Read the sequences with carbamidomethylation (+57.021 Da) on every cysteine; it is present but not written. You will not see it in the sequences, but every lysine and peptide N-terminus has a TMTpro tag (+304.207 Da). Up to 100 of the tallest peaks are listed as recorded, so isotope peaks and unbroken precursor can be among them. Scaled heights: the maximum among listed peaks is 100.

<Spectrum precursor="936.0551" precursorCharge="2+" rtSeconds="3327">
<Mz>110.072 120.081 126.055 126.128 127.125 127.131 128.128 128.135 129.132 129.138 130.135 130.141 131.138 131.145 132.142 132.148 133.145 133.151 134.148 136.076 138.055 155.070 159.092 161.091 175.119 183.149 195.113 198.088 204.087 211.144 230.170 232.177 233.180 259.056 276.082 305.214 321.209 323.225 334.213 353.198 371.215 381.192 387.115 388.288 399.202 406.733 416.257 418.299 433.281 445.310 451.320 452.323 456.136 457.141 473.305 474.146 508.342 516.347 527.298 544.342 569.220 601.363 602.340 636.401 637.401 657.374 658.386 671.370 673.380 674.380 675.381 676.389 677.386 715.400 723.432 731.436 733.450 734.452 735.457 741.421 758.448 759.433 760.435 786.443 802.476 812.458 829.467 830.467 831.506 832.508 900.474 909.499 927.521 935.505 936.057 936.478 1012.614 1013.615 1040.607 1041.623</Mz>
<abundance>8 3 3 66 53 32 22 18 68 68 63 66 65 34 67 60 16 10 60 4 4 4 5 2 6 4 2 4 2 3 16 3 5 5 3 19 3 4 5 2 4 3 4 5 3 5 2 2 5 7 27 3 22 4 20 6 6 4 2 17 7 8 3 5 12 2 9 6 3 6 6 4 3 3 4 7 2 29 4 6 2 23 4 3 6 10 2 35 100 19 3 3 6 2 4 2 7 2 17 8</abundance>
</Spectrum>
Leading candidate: PAAGGTAPLPPWK - almost certain
Molecular formula: C76[13C]14H141N17[15N]4O21 | Precursor error: -0.3 ppm | Intensity explained: 83% | Source protein: Zyxin (ZYX, Q15942) | Order not fixed by the main ion series: P1-A2
Assignments: 126.128 -> reporter | 127.125 -> reporter | 127.131 -> reporter | 128.128 -> reporter | 128.135 -> reporter | 129.132 -> reporter | 129.138 -> reporter | 130.135 -> reporter | 130.141 -> reporter | 131.138 -> reporter | 131.145 -> reporter | 132.142 -> reporter | 132.148 -> reporter | 133.145 -> reporter | 133.151 -> reporter | 134.148 -> reporter | 159.092 -> Imm-W | 183.149 -> internal PL-CO | 195.113 -> internal PP | 211.144 -> internal PL | 305.214 -> whole tag | 381.192 -> internal PPW | 445.310 -> a2 | 451.320 -> y1 | 452.323 -> y1 13C | 473.305 -> b2 | 516.347 -> a3 | 544.342 -> b3 | 601.363 -> b4 | 637.401 -> y2 | 658.386 -> b5 | 731.436 -> a6 | 734.452 -> y3 | 735.457 -> y3 13C | 741.421 -> b6-H2O | 759.433 -> b6 | 760.435 -> b6 13C | 802.476 -> a7 | 812.458 -> b7-H2O | 830.467 -> b7 | 831.506 -> y4 | 832.508 -> y4 13C | 927.521 -> b8 | 936.057 -> parent++ | 1012.614 -> a9 | 1013.615 -> a9 13C | 1040.607 -> b9

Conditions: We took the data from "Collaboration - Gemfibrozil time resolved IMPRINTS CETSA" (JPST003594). Sample from Homo sapiens. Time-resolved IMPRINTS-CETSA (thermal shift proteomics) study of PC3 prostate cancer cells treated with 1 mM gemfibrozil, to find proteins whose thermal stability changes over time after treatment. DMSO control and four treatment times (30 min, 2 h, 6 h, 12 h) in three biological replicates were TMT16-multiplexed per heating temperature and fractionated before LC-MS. Digested with trypsin. MS2 spectra: HCD, acquired on Q Exactive.